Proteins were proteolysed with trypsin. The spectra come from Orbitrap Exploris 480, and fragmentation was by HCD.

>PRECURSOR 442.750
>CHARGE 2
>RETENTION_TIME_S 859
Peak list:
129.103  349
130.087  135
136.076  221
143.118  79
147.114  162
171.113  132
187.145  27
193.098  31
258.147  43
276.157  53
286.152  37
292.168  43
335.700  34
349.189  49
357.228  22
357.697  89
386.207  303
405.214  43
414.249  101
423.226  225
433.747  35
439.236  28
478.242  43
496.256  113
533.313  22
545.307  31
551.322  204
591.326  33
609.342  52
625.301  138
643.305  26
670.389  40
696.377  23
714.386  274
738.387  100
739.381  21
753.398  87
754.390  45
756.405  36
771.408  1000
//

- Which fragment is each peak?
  {"147.114": "y1+", "276.157": "y2+", "423.226": "y3+", "551.322": "y4+", "714.386": "y5+", "357.697": "y5++", "771.408": "y6+", "386.207": "y6++", "171.113": "b2+", "609.342": "b5+", "738.387": "b6+", "129.103": "y1-H2O+", "130.087": "y1-NH3+", "258.147": "y2-H2O+", "405.214": "y3-H2O+", "533.313": "y4-H2O+", "696.377": "y5-H2O+", "753.398": "y6-H2O+", "143.118": "a2+", "433.747": "p-H2O++", "292.168": "int YK", "349.189": "int GYK", "439.236": "int YKF", "496.256": "int GYKF", "136.076": "imm(Y)"}

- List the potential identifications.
  LGYKFEK (0.99)